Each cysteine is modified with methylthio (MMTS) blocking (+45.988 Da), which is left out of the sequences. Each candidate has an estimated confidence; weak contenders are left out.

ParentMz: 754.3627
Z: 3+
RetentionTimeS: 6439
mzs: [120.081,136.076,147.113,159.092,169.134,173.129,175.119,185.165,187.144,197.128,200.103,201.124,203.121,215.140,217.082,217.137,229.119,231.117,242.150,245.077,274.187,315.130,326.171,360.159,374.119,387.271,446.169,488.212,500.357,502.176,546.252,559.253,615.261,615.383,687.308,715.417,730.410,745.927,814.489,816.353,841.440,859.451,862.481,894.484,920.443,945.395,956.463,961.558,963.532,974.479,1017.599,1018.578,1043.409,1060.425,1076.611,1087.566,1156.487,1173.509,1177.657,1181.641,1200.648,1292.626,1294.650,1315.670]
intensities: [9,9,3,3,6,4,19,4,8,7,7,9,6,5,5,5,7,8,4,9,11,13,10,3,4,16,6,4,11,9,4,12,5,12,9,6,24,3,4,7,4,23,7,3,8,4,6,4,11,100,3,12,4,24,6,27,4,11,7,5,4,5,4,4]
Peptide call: AQDMLQEEDLIDEDDILVR as its M+1 isotope
Chance of being right: 0.90
Also possible: none
Modifications: none | Calculated monoisotopic mass: 2259.0577 Da | Explained intensity: 68% | Cleavages seen: 17 of 18 | Neutral mass: 2260.066 Da (M+1 peak)
Labelled peaks:
175.119	y1
200.103	b2
201.124	int. DL-CO
217.082	int. ED-CO
229.119	int. DL
242.150	int. LQ
245.077	int. ED
274.187	y2
315.130	b3
360.159	int. DML
374.119	int. EED
387.271	y3
446.169	b4
500.357	y4
502.176	int. QEED
559.253	b5
615.383	y5
687.308	b6
730.410	y6
816.353	b7
841.440	y7-H2O
859.451	y7
945.395	b8
956.463	y8-H2O
974.479	y8
1060.425	b9
1087.566	y9
1156.487	b10-NH3
1173.509	b10
1200.648	y10
1315.670	y11

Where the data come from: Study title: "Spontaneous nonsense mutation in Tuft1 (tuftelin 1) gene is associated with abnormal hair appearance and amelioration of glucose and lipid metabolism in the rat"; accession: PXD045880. The sample material stems from Rattus norvegicus. Proteolysis was carried out with trypsin. The peptide ions were fragmented by HCD; the mass spectrometer was Orbitrap Exploris 480.